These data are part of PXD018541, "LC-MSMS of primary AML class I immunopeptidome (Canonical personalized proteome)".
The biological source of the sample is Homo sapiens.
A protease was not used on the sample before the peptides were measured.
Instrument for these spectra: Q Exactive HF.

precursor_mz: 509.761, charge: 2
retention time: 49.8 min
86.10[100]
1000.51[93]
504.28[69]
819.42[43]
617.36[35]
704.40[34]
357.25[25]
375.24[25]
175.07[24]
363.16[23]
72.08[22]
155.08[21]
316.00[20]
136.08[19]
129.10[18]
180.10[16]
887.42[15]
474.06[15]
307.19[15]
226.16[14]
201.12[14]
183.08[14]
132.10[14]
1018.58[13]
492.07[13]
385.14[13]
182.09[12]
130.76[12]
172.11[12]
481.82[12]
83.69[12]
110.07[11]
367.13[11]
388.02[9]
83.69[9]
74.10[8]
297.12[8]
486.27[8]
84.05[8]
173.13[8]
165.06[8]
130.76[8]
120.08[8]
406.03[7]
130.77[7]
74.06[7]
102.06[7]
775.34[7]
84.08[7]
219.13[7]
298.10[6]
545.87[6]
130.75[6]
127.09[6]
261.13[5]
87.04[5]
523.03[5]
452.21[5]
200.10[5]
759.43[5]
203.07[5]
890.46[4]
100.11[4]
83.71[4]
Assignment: QADSLERSL (0.99)
Modified residues: none; Formula: C41H71N13O17; Matched intensity: 48%; Backbone bonds with an ion: 8 of 8; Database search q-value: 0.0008
Peak identities: imm L/I 86.10 | y4 504.28 | y7 819.42 | y5 617.36 | y6 704.40 | y3 375.24 | internal DS-CO 175.07 | b8 887.42 | y2-H2O 201.12 | b2-NH3 183.08 | y1 132.10 | b4-NH3 385.14 | b2-H2O 182.09 | a2 172.11 | b3-H2O 297.12 | y4-H2O 486.27 | imm E-H2O 84.05 | imm E 102.06 | y2 219.13 | b3-NH3 298.10 | b2 200.10 | internal DS 203.07 | y8 890.46